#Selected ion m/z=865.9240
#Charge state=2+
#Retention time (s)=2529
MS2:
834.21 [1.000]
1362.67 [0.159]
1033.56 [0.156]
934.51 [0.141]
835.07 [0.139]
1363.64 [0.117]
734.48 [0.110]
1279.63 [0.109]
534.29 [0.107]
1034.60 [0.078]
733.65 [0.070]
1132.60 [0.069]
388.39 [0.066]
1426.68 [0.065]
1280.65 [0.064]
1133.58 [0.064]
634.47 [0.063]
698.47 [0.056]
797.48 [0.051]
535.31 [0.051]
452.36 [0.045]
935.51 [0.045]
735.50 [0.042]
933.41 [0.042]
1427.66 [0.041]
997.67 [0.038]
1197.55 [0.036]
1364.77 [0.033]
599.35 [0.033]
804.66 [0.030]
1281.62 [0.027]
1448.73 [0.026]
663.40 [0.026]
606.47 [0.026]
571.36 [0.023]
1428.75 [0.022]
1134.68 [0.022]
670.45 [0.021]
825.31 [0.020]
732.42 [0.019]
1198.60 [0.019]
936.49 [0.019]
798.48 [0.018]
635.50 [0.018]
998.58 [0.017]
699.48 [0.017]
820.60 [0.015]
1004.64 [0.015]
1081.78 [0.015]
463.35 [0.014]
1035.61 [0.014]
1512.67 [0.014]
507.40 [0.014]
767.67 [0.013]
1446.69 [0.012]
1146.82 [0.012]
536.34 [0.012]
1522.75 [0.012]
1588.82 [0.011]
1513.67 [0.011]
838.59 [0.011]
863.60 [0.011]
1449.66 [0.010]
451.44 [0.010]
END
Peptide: (itraq8)-M(ox)FVVAEAEAGAC(cam)R
Assignment confidence: 99%
Also possible: none in contention
Mods: an iTRAQ 8-plex tag on the N-terminus, oxidation on M1 and carbamidomethylation on C12
Theoretical neutral mass: 1729.8434 Da
Mass error: -5.8 ppm
Intensity explained: 39%
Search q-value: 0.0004
From protein: Sarcoplasmic/endoplasmic reticulum calcium ATPase 3 (Atp2a3, P18596)
Position in protein: 366-378
Measured neutral mass: 1729.833 Da
Order not fixed by the main ion series: A5-E6, A9-R13
Identified fragments: 1033.56 (y10); 934.51 (y9); 734.48 (y7); 1279.63 (y12); 534.29 (y5); 1034.60 (y10 13C); 1132.60 (y11); 388.39 (y3-H2O); 1280.65 (y12 13C); 698.47 (b3); 797.48 (b4); 535.31 (y5 13C); 452.36 (b1); 935.51 (y9 13C); 735.50 (y7 13C); 997.67 (b6); 1197.55 (b8); 599.35 (b2); 663.40 (y6); 571.36 (a2); 670.45 (a3); 1198.60 (b8 13C); 798.48 (b4 13C); 998.58 (b6 13C); 699.48 (b3 13C)

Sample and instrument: The sample was obtained from Rattus rattus. The sample: material: INS-1E insulinoma cells; strain: INS-1E. Digestion of the proteins employed trypsin. MS instrument: LTQ Orbitrap Velos | fragmentation: CID. Fragment tolerance: 0.5 m/z.